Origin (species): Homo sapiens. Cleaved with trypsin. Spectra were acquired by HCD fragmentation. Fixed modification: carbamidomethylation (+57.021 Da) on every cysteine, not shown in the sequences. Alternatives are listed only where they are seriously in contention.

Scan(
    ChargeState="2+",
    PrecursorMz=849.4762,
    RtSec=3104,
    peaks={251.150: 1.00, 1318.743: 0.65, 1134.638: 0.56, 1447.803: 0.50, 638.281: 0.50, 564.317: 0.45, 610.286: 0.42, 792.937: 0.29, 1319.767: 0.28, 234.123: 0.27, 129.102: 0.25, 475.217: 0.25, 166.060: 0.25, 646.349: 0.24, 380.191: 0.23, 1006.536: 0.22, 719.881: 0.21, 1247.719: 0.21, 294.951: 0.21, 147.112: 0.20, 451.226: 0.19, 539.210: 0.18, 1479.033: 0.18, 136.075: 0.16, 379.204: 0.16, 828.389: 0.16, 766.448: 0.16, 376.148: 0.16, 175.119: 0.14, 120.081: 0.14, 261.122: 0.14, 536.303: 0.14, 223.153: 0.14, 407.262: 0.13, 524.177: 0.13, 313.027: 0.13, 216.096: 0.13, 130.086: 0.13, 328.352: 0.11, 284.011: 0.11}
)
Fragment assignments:
mz,ion
147.112,y(1)
407.262,y(3)
536.303,y(4)
1006.536,y(8)
1134.638,y(9)
1247.719,y(10)
1318.743,y(11)
1447.803,y(12)
792.937,y(13)^2
251.150,b(2)
380.191,b(3)
451.226,b(4)
564.317,b(5)
646.349,b(11)^2
719.881,b(12)^2
129.102,y(1)-18
130.086,y(1)-17
223.153,a(2)
120.081,F immonium
Top hit: IHQ[+0.9840]ALKEDILEFIK (confident)
Modified residues: deamidation on Q3
Formula: C79H128N18O23
Explained intensity: 58%
Bond coverage: 10 of 13
Protein: Cullin-5 (CUL5, Q93034)
Position in protein: 61-74
Observed mass: 1696.938 Da